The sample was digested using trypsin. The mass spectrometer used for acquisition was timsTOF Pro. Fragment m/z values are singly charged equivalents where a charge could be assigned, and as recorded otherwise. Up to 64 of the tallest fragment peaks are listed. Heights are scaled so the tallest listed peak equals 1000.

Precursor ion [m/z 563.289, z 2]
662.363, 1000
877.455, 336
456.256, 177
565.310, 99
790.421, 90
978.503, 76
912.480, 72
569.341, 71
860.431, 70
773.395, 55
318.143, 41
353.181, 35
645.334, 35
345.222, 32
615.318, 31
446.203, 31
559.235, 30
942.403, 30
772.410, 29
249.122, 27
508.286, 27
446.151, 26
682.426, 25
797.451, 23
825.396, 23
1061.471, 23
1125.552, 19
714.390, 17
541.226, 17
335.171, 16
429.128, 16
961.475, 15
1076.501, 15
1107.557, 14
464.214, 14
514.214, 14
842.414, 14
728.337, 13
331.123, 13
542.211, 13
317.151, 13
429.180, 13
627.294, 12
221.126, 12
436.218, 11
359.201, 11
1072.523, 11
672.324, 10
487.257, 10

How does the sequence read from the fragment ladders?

The 2+ precursor ion, m/z 563.289, has neutral mass 1124.563 Da.

Take water plus a proton (19.018) as the start and read the y series from the C-terminus:
y ion 345.222: +326.204 = a stretch that the mass alone does not identify
y ion 508.286: +163.064 = Y
y ion 565.310: +57.024 = G
y ion 662.363: +97.053 = P
y ion 790.421: +128.058 = Q
y ion 877.455: +87.034 = S
y ion 978.503: +101.048 = T
Remainder from the last y ion to MH+: 147.07 = F

b-ion ladder, read starting at the N-terminus, from a single proton (1.007):
b2 249.122: +248.115 = a gap that fits F + T (order open)
b4 464.214: +215.092 = a gap that fits N + T, or Q + S (order open)

Result: FTSQPGY[gap 326.204], incomplete where a mass is shown.

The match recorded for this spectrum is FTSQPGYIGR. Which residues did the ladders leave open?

IGR accounts for the 326.204 gap (calc. 326.207).
Calculated mass 1124.561 Da; observed 1124.563 Da.

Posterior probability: 99%
Peak assignments: 662.363: y6, 877.455: y8, 565.310: y5, 790.421: y7, 978.503: y9, 860.431: y8-17, 773.395: y7-17, 318.143: b3-18, 645.334: y6-17, 345.222: y3, 446.203: b4-18, 249.122: b2, 508.286: y4, 961.475: y9-17, 464.214: b4, 221.126: a2, 436.218: a4